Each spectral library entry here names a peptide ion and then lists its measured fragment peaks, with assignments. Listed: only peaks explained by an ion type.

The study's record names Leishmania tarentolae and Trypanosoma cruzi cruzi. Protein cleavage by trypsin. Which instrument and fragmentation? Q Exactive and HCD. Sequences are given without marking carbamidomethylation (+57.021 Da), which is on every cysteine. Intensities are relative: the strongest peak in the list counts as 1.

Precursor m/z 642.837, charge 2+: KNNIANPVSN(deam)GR
BEGIN PEAKS
#1 101.108 | 0.109 a1+
#2 175.119 | 0.067 y1+
#3 226.119 | 0.091 b2-NH3+
#4 229.093 | 0.107 internal NN
#5 232.141 | 1.000 y2+
#6 243.144 | 0.094 b2+
#7 329.156 | 0.037 y3-H2O+
#8 339.177 | 0.037 b3-H2O+
#9 340.161 | 0.151 b3-NH3+
#10 342.178 | 0.095 internal NNI
#11 347.169 | 0.131 y3+
#12 357.188 | 0.047 b3+
#13 434.197 | 0.094 y4+
#14 442.278 | 0.147 a4+
#15 453.244 | 0.086 b4-NH3+
#16 470.274 | 0.076 b4+
#17 524.285 | 0.048 b5-NH3+
#18 541.308 | 0.085 b5+
#19 630.321 | 0.478 y6+
#20 634.323 | 0.040 p-NH3++
#21 638.325 | 0.086 b6-NH3+
#22 655.355 | 0.073 b6+
#23 744.363 | 0.235 y7+
#24 815.401 | 0.576 y8+
#25 928.485 | 0.112 y9+
#26 1042.531 | 0.195 y10+
#27 1053.540 | 0.083 b10+
#28 1156.571 | 0.196 y11+
END PEAKS
Confidence in the match: 99%

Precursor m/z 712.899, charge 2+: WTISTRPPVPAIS
BEGIN PEAKS
#1 141.102 | 0.216 internal PA-CO
#2 159.092 | 1.000 Imm-W
#3 169.097 | 0.678 internal PA
#4 219.134 | 0.331 y2+
#5 260.140 | 0.317 a2+
#6 270.123 | 0.384 b2-H2O+
#7 282.181 | 0.287 internal PAI
#8 288.135 | 0.468 b2+
#9 383.209 | 0.109 b3-H2O+
#10 387.224 | 0.425 y4+
#11 680.396 | 0.179 y7+
#12 919.533 | 0.161 y9-H2O+
#13 937.542 | 0.137 y9+
#14 1010.578 | 0.245 a9+
#15 1021.548 | 0.118 b9-NH3+
#16 1024.583 | 0.517 y10+
#17 1038.572 | 0.392 b9+
#18 1137.663 | 0.563 y11+
#19 1206.655 | 0.162 b11+
#20 1238.709 | 0.140 y12+
END PEAKS
Confidence in the match: 99%